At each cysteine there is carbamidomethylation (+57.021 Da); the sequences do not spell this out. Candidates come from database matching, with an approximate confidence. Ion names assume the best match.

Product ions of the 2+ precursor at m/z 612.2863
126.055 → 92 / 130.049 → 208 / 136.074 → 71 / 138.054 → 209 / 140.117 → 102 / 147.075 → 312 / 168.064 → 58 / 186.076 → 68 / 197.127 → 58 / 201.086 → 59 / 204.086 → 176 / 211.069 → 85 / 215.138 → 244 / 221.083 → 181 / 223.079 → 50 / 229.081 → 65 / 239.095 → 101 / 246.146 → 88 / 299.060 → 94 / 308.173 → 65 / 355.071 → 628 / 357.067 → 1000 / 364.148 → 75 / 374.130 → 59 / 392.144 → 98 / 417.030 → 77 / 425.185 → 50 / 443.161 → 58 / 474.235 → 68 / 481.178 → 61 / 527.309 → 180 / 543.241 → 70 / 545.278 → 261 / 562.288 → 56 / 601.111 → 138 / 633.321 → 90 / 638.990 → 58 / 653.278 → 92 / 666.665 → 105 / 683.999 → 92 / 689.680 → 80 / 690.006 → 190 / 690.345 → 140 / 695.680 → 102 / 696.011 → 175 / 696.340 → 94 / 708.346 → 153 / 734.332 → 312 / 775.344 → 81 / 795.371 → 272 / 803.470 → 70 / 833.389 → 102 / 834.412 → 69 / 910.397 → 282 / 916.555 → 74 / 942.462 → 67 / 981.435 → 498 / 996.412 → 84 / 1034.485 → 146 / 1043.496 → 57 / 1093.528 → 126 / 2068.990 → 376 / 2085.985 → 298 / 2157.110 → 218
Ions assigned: 136.074 is imm. Y, 215.138 is a2, 474.235 is y4, 545.278 is y5, 708.346 is y6, 795.371 is y7, 910.397 is y8, 981.435 is y9
Peptide: EIADSYANNAR
Estimated confidence: confident, 99%
Formula: C50H78N16O20; Calculated monoisotopic mass: 1222.5578 Da; Precursor error: +0.2 ppm; Bond coverage: 6 of 10; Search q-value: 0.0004; Source protein: STING ER exit protein (Steep1, Q9V412); Position in protein: 198-208; Organism: Drosophila melanogaster; Precursor neutral mass: 1222.558 Da; Residues whose order the peaks leave open: E1-I2, N8-R11

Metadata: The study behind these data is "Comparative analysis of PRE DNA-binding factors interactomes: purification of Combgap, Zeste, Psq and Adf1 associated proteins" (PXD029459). Origin (species): Drosophila melanogaster. Protease: trypsin. What were the spectra measured on? Orbitrap Fusion Lumos.